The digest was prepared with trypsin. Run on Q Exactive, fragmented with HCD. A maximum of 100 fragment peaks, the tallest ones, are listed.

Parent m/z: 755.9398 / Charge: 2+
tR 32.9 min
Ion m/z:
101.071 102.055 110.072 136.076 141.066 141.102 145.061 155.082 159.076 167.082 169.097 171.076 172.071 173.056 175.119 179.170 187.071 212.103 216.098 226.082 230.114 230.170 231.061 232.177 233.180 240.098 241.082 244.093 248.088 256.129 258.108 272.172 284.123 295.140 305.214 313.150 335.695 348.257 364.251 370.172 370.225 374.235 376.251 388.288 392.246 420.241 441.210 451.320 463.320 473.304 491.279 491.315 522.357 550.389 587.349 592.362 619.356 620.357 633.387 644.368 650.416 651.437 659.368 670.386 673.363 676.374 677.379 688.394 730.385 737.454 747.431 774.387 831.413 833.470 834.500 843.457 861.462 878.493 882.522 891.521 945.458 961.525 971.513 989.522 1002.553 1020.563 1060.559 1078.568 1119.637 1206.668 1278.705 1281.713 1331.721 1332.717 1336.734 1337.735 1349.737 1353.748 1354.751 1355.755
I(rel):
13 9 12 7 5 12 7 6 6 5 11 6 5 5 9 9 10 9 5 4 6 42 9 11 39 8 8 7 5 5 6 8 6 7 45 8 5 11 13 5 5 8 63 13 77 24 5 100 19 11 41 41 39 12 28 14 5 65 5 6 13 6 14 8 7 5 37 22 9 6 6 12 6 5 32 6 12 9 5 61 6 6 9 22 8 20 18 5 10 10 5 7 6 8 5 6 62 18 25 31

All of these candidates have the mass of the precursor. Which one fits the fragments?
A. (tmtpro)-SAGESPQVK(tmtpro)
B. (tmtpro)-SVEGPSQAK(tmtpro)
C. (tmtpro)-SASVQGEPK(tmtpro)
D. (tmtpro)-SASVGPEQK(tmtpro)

Best fit: B

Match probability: 99%
Annotated peaks: 101.071: imm(Q), 102.055: imm(E), 155.082: internal GP, 159.076: internal EG-CO, 187.071: internal EG, 216.098: internal SQ, 284.123: internal EGP, 295.140: internal PSQ-H2O, 305.214: cleaved tag, 313.150: internal PSQ, 364.251: a1, 370.172: internal GPSQ, 392.246: b1, 451.320: y1, 463.320: a2, 473.304: b2-H2O, 491.315: b2, 522.357: y2, 592.362: a3, 620.357: b3, 633.387: y3-NH3, 650.416: y3, 659.368: b4-H2O, 677.379: b4, 737.454: y4, 747.431: precursor-NH3++, 833.470: a6, 834.500: y5, 843.457: b6-H2O, 861.462: b6, 891.521: y6, 961.525: a7, 971.513: b7-H2O, 989.522: b7, 1002.553: y7-H2O, 1020.563: y7, 1060.559: b8, 1119.637: y8